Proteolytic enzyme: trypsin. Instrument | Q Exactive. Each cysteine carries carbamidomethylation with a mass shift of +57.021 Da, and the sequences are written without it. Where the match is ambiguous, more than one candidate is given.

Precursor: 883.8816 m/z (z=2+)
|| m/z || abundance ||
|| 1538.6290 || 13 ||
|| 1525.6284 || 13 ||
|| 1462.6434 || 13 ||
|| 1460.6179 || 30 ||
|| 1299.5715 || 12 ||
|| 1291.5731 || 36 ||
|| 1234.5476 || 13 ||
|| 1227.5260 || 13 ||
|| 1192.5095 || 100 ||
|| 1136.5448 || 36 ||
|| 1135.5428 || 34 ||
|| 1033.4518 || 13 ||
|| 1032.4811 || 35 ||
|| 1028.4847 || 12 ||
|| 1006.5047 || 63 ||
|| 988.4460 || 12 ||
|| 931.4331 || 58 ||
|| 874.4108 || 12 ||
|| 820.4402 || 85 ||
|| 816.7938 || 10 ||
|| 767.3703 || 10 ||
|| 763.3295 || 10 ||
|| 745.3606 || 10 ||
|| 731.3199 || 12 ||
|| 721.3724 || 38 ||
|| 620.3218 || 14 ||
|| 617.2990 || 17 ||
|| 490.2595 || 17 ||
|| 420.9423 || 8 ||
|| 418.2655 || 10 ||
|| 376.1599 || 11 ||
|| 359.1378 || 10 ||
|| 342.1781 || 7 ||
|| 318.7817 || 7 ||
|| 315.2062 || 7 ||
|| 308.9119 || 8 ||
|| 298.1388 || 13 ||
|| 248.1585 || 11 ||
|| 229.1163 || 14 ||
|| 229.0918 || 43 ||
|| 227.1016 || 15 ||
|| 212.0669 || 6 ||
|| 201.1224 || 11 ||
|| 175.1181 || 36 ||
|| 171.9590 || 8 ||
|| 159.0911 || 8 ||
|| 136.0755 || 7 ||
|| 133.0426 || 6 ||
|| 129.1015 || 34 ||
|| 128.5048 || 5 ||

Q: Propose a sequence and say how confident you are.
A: EVSCVCTWQNQEAR, probability 0.99

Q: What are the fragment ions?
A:
mz,ion
175.1181,y1
617.2990,y5
745.3606,y6
931.4331,y7
1032.4811,y8
1192.5095,y9
1291.5731,y10
1538.6290,y12
229.1163,b2
298.1388,b3-H2O
201.1224,a2
133.0426,imm(C(cam))
159.0911,imm(W)

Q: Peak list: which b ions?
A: b2.

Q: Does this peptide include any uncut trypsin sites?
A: Missed sites: 0.

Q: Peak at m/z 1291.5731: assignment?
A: For m/z 1291.5731, the assignment is y10: the last 10 residues (VCTWQNQEAR), charge 1+.